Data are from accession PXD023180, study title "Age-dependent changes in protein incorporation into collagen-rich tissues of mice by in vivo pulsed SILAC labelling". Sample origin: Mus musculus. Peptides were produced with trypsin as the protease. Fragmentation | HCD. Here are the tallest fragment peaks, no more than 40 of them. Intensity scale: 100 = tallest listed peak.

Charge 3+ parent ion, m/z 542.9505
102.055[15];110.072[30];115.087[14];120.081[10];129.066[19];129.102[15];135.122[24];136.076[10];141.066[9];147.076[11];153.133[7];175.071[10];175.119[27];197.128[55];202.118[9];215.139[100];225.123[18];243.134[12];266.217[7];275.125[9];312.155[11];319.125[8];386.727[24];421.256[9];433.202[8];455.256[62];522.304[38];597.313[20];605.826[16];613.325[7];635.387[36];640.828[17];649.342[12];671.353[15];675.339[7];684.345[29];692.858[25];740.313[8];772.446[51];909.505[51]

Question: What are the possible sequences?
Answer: ELSSGSR[+0.9840]HHITFVR, probability 90%

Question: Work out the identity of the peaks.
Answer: y1 +R = 175.119 | y3 +FV = 421.256 | y4 +T = 522.304 | y5 +I = 635.387 | y6 +H = 772.446 | y6^2 = 386.727 | y7 +H = 909.505 | y7^2 = 455.256 | y10^2 +GSR[+0.9840] = 605.826 | y11^2 +S = 649.342 | y12^2 +S = 692.858 | b2 +EL = 243.134 | y10-NH3^2 = 597.313 | y11-NH3^2 = 640.828 | y12-NH3^2 = 684.345 | b2-H2O = 225.123 | b3-H2O = 312.155 | a1 = 102.055 | a2 = 215.139 | internal SS-CO = 147.076 | internal SS = 175.071 | internal HH = 275.125 | internal SSGS = 319.125 | H immonium = 110.072 | F immonium = 120.081

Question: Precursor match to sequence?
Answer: +1.4 ppm, based on a calculated m/z of 542.9497.